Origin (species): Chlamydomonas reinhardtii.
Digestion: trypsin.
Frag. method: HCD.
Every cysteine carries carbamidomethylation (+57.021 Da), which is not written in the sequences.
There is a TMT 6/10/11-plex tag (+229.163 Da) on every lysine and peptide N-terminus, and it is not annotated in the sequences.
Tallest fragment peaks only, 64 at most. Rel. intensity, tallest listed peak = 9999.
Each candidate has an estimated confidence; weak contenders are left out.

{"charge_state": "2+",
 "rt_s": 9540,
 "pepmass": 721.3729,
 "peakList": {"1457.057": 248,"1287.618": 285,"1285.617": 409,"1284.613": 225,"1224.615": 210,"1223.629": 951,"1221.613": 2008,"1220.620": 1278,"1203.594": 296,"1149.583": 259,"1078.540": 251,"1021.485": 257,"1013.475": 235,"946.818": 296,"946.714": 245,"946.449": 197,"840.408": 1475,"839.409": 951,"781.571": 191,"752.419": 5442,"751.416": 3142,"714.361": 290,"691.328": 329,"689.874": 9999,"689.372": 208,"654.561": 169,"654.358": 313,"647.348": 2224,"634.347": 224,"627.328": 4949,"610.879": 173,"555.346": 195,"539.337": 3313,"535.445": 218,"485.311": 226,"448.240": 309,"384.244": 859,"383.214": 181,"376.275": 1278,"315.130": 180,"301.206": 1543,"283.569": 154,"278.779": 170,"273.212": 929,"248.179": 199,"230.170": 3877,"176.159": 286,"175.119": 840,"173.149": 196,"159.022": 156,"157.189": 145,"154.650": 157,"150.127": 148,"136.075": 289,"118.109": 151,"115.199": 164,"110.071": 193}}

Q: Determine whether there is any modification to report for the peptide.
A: Yes. What should be reported: oxidation on M2.

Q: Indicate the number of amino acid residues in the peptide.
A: A total of 8 residues.

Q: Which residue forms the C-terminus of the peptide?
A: The residue is lysine (K).

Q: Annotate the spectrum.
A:
mz,ion
136.075,imm. Y
230.170,intact tag
273.212,a1
301.206,b1
376.275,y1
384.244,b2-CH4SO
448.240,b2
539.337,y2
627.328,b4-CH4SO
654.358,y3
689.372,precursor-CH4SO 2+
691.328,b4
751.416,y4
839.409,b6-CH4SO

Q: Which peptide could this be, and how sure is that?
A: AM[Oxidation]QDPDYK, probability 0.99

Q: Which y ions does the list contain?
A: y1, y2, y3 and y4.

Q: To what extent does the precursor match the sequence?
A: m/z calculated: 721.3735. Resulting error: -0.8 ppm.